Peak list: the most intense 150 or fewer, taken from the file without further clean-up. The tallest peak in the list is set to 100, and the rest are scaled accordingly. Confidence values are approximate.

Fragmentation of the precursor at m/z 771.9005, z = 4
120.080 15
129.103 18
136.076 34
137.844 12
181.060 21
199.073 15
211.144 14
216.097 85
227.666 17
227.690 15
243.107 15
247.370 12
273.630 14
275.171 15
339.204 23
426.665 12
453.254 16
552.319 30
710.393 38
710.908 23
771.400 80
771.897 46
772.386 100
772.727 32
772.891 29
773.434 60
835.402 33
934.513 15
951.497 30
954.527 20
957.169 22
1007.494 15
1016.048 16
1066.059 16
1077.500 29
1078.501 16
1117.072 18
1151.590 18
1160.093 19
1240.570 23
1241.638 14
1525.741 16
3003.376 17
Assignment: SQPLQNVSTVLQKPNPLYNQNTDMVQK
ID confidence: 60%
Precursor neutral mass: 3083.573 Da
Peak assignments:
275.171 y2
835.402 y7
1077.500 y9
1240.570 y10
957.169 y25³⁺
216.097 b2
129.103 y1-H2O
1007.494 y17-NH3²⁺
199.073 b2-NH3
1117.072 b20-NH3²⁺
771.897 p⁴⁺
339.204 internal QPL
136.076 imm. Y
1078.501 y9 M+1

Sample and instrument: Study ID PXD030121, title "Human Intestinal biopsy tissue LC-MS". The analysed material came from Homo sapiens. Digestion protease: trypsin. Precursors were fragmented using HCD; instrument: Orbitrap Exploris 480.